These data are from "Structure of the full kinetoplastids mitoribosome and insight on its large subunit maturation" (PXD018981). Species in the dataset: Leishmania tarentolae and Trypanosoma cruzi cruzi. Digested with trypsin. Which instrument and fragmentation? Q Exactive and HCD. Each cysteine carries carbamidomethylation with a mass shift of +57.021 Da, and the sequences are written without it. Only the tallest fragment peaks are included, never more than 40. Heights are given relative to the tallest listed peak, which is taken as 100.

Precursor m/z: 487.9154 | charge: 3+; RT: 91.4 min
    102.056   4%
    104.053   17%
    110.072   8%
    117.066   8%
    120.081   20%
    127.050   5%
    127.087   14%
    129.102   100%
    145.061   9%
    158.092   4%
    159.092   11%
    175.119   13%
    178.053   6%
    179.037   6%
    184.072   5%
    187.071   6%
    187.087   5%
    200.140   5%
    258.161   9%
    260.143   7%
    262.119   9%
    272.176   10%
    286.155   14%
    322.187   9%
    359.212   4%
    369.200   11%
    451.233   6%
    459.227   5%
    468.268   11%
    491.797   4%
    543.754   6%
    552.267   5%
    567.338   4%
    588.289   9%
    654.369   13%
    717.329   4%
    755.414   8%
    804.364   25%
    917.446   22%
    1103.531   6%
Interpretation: MKVWLSEHEFR (99%)
Modifications: none; Explained intensity: 47%; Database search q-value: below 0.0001; Observed mass: 1460.724 Da
Fragment matches: y6 = 804.364, y7 = 917.446, immonium F = 120.081, immonium M = 104.053, internal VW = 286.155, y1 = 175.119, immonium W = 159.092, internal VW-28 = 258.161, y2 = 322.187, y4 = 588.289, immonium H = 110.072, b2 = 260.143, y3 = 451.233, y8 = 1103.531, y8-17^2 = 543.754, y8^2 = 552.267, y7^2 = 459.227, y5 = 717.329, b3 = 359.212, y1-17 = 158.092, immonium E = 102.056
Looks chimeric with: GSGEFNLTSVVGHR (3+), giving b2 = 145.061, y3 = 369.200, y4 = 468.268, y5 = 567.338, y6 = 654.369, y7 = 755.414